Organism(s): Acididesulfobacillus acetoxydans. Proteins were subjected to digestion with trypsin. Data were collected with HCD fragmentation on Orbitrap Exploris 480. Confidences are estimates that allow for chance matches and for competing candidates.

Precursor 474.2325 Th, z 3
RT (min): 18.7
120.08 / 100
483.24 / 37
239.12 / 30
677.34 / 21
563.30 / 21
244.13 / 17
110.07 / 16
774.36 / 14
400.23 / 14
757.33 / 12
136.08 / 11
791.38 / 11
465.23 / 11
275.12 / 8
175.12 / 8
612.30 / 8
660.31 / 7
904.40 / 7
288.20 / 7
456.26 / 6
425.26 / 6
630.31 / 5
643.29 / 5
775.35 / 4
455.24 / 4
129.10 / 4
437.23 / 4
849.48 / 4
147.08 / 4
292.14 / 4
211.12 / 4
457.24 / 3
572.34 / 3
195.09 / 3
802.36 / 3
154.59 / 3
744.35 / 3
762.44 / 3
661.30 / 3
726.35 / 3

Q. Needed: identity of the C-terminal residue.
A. Glutamine, Q.

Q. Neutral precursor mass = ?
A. 1419.676 Da; that is (m/z − 1.00728) times 3.

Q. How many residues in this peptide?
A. 11 residues.

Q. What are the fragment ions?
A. 110.07 -> H immonium; 120.08 -> F immonium; 136.08 -> Y immonium; 147.08 -> y1+; 211.12 -> a2+; 239.12 -> b2+; 244.13 -> y2+; 400.23 -> y3+; 455.24 -> a4+; 465.23 -> b4-H2O+; 483.24 -> b4+; 563.30 -> y4+; 612.30 -> b5-H2O+; 630.31 -> b5+; 660.31 -> y5-NH3+; 677.34 -> y5+; 726.35 -> b6-H2O+; 744.35 -> b6+; 774.36 -> y6-NH3+; 791.38 -> y6+

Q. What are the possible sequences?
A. HTPFFNNYRPQ, confident, 99%

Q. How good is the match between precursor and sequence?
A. The deviation from the calculated m/z of 474.2301 is +5.1 ppm.

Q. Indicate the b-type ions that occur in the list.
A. b2, b4, b5 and b6.

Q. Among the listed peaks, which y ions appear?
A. y1, y2, y3, y4, y5 and y6.

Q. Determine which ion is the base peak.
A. m/z 120.08 represents F immonium, namely the immonium ion of phenylalanine.